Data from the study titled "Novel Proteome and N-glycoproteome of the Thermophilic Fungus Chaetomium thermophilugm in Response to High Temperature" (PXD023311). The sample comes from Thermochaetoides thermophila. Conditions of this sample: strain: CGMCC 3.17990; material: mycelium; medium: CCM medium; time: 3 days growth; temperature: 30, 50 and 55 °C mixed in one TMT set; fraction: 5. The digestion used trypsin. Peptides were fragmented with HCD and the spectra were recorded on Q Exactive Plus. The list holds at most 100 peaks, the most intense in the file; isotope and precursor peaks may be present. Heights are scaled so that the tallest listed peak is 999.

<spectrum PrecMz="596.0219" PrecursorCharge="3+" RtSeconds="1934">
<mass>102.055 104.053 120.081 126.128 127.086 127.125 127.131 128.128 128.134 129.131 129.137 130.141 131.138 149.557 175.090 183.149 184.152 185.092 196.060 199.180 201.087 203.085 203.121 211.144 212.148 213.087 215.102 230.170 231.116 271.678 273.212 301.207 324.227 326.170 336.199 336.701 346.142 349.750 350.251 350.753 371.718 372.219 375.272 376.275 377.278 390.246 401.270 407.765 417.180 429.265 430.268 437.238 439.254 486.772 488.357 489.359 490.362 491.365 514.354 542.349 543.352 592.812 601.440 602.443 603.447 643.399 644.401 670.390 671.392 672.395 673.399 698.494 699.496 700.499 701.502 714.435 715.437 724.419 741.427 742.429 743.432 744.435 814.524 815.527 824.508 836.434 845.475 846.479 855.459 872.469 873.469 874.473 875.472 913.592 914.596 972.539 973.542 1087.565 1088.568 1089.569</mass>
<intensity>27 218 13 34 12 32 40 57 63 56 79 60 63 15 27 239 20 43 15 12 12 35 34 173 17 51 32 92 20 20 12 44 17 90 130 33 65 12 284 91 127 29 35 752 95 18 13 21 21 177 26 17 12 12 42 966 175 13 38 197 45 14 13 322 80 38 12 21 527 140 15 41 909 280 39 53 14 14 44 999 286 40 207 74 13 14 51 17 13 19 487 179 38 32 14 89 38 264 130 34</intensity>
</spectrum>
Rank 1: [TMT6plex]-AQLEAMVDPLIK[TMT6plex]
Chance of being right: 99%
Mods: a TMT 6/10/11-plex tag on the N-terminus and a TMT 6/10/11-plex tag on K12
Elemental formula: C75[13C]8H142N16[15N]2O22S
Calculated mass: 1785.0476 Da
Mass error: -2.1 ppm
Share of listed intensity explained: 94%
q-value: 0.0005
Organism: Chaetomium thermophilum
Precursor neutral mass: 1785.044 Da
Residues whose order the peaks leave open: none
Peak labels: 102.06 -> immonium E | 104.05 -> immonium M | 126.13 -> reporter ion | 127.13 -> reporter ion | 127.13 -> reporter ion | 128.13 -> reporter ion | 128.13 -> reporter ion | 129.13 -> reporter ion | 129.14 -> reporter ion | 130.14 -> reporter ion | 131.14 -> reporter ion | 175.09 -> int. AM-CO | 183.15 -> int. PL-CO | 184.15 -> int. PL-CO iso1 | 185.09 -> int. DP-CO | 201.09 -> int. EA | 203.09 -> int. AM | 203.12 -> int. MV-CO | 211.14 -> int. PL | 212.15 -> int. PL iso1 | 213.09 -> int. DP | 215.10 -> int. VD | 230.17 -> intact tag | 231.12 -> int. MV | 273.21 -> a1 | 301.21 -> b1 | 324.23 -> int. PLI | 326.17 -> int. DPL | 346.14 -> int. MVD | 350.25 -> y4^2 | 350.75 -> y4^2 iso1 | 376.28 -> y1 | 377.28 -> y1 iso1 | 401.27 -> a2 | 407.77 -> y5^2 | 417.18 -> int. AMVD | 429.27 -> b2 | 430.27 -> b2 iso1 | 439.25 -> int. DPLI | 489.36 -> y2 | 490.36 -> y2 iso1 | 491.37 -> y2 iso2 | 514.35 -> a3 | 542.35 -> b3 | 543.35 -> b3 iso1 | 602.44 -> y3 | 603.45 -> y3 iso1 | 643.40 -> a4 | 644.40 -> a4 iso1 | 670.39 -> y10-H2O^2 | 671.39 -> b4 | 672.40 -> b4 iso1 | 673.40 -> b4 iso2 | 699.50 -> y4 | 700.50 -> y4 iso1 | 701.50 -> y4 iso2 | 714.44 -> a5 | 715.44 -> a5 iso1 | 724.42 -> b5-H2O | 742.43 -> b5 | 743.43 -> b5 iso1 | 744.44 -> b5 iso2 | 814.52 -> y5 | 815.53 -> y5 iso1 | 845.48 -> a6 | 846.48 -> a6 iso1 | 855.46 -> b6-H2O | 873.47 -> b6 | 874.47 -> b6 iso1 | 875.47 -> b6 iso2 | 913.59 -> y6 | 914.60 -> y6 iso1 | 972.54 -> b7 | 973.54 -> b7 iso1 | 1087.57 -> b8 | 1088.57 -> b8 iso1 | 1089.57 -> b8 iso2